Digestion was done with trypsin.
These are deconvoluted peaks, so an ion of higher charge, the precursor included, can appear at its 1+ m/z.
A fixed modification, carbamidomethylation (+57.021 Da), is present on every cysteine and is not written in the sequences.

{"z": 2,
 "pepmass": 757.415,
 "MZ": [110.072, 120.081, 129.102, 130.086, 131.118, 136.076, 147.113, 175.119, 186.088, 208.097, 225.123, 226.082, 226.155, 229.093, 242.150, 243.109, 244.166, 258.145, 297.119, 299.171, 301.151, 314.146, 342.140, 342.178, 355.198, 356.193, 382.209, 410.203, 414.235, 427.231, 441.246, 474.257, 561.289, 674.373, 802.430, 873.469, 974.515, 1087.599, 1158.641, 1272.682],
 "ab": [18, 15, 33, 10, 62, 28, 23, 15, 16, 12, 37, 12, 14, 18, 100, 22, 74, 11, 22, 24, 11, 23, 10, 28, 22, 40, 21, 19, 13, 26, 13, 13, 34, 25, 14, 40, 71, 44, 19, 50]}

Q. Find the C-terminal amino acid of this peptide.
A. Lysine, K.

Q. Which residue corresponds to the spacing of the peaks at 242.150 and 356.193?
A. Taking the difference yields 114.043, in agreement with asparagine (N), residue mass 114.043.

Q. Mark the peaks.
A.
* 147.113 = y1
* 244.166 = y2
* 474.257 = y4
* 561.289 = y5
* 674.373 = y6
* 802.430 = y7
* 873.469 = y8
* 974.515 = y9
* 1087.599 = y10
* 1158.641 = y11
* 1272.682 = y12
* 242.150 = b2
* 356.193 = b3
* 427.231 = b4
* 129.102 = y1-H2O
* 130.086 = y1-NH3
* 226.155 = y2-H2O
* 355.198 = y3-H2O
* 225.123 = b2-NH3
* 410.203 = b4-NH3
* 186.088 = internal NA
* 243.109 = internal QN
* 299.171 = internal NAL
* 301.151 = internal TAQ
* 314.146 = internal QNA
* 414.235 = internal LTAQ

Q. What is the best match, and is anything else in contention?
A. IQNALTAQLSTEPK
Posterior probability: 99%
Not ruled out: -

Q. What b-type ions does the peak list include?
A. b2, b3 and b4.

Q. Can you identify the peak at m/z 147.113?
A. The signal at m/z 147.113 corresponds to y1, namely the last residue (K), charge 1+.

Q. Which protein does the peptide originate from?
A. LOW QUALITY PROTEIN: uncharacterized protein LOC118271900 (LOC118271900, A0A9R0EM27, Spodoptera frugiperda), residues 798 to 811; the same sequence is also encoded elsewhere (other genes: 1).

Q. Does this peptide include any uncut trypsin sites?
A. The peptide contains none.